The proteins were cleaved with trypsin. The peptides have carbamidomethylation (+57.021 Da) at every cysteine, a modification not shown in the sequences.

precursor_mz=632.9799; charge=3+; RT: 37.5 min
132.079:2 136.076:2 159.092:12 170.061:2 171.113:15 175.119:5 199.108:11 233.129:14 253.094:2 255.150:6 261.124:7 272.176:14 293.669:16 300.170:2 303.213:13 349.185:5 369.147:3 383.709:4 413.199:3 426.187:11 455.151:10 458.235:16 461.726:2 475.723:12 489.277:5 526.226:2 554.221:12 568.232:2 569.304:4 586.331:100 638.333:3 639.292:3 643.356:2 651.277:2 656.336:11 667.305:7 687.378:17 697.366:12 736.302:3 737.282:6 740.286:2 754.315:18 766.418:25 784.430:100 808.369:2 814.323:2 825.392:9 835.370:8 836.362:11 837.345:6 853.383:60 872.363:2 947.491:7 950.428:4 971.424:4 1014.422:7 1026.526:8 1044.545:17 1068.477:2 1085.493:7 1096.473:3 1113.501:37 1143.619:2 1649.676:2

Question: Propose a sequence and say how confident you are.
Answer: WLSDHDVPYPTPADRK
Confidence: very strong

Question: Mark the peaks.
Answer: y2 (303.213), y4 (489.277), y5 (586.331), y5²⁺ (293.669), y6 (687.378), y7 (784.430), y8 (947.491), y9 (1044.545), y10 (1143.619), b2 (300.170), b5 (639.292), b6 (754.315), b7 (853.383), b8 (950.428), b8²⁺ (475.723), b9 (1113.501), y5-NH3 (569.304), y7-H2O (766.418), y7-H2O²⁺ (383.709), b6-H2O (736.302), b7-H2O (835.370), a2 (272.176), a7 (825.392), internal PT-CO (171.113), internal PT (199.108), internal PY-CO (233.129), internal DH (253.094), internal PY (261.124), internal SDHD (455.151), Y immonium (136.076), W immonium (159.092)